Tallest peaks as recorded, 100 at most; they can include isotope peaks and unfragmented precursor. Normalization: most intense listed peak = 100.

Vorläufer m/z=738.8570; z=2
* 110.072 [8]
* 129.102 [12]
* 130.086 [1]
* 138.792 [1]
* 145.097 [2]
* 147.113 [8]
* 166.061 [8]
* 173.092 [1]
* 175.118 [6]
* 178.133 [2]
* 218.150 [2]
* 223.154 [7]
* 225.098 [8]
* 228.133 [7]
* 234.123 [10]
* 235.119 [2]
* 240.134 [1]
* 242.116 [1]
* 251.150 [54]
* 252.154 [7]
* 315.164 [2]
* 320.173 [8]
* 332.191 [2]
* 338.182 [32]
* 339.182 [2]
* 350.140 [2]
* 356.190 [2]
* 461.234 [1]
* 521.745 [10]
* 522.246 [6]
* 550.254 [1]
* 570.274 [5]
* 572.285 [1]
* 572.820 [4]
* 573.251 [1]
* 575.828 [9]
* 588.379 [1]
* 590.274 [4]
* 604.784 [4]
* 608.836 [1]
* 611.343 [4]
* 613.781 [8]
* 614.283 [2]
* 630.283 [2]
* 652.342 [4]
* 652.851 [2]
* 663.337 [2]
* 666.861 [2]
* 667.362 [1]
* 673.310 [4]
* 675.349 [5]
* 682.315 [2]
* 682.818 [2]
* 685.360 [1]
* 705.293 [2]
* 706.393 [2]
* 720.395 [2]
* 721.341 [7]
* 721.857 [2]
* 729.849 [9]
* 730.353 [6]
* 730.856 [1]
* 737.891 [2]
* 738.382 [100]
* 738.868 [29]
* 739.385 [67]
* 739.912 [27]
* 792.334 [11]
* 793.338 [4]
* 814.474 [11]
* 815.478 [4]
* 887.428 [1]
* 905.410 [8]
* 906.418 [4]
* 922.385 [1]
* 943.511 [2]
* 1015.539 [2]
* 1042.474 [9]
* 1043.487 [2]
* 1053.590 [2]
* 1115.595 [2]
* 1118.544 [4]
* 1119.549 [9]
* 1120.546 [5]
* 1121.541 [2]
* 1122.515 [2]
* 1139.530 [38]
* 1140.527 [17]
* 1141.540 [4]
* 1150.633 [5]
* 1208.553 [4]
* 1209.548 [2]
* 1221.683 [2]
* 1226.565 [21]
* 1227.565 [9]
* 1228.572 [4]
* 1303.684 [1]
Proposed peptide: LHSPHLSDEENAK
Match confidence: 0.99
Molecular formula: C62H97N19O23
Calculated monoisotopic mass: 1475.7005 Da
Mass error: -0.7 ppm
Share of listed intensity explained: 50%
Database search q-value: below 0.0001
Protein: 6-pyruvoyl tetrahydrobiopterin synthase (100123117, A0A7M7G785)
Order not fixed by the main ion series: none
Ions assigned:
b2 251.150
y10 1139.530
b3 338.182
y11 1226.565
y10 iso1 1140.527
y1-H2O 129.102
y7 792.334
y9²⁺ 521.745
p-H2O²⁺ 729.849
y11 iso1 1227.565
y9 1042.474
b3-H2O 320.173
y8 905.410
imm H 110.072
internal HS 225.098
y11²⁺ 613.781
y1 147.113
a2 223.154
b2 iso1 252.154
p-H2O²⁺ iso1 730.353
y9²⁺ iso1 522.246
y10²⁺ 570.274
y11 iso2 1228.572
y7 iso1 793.338
y10 iso2 1141.540
y12-H2O²⁺ 673.310
y5 590.274
y8 iso1 906.418
y11-H2O 1208.553
y11-H2O²⁺ 604.784
internal PH 235.119
y11²⁺ iso1 614.283
y2 218.150
y12²⁺ iso1 682.818
y3 332.191
y11-H2O iso1 1209.548
b11²⁺ 630.283
y10-NH3 1122.515
y12²⁺ 682.315
b3 iso1 339.182
y6 705.293
y3-NH3 315.164
y1-NH3 130.086
b8 887.428
p-H2O²⁺ iso2 730.856
y5-NH3 573.251
b5 572.285
y4 461.234

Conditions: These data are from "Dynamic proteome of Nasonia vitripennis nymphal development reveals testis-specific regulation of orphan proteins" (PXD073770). Material from Nasonia vitripennis was analysed. Proteins were cut into peptides with trypsin. These spectra were measured on Q Exactive HF.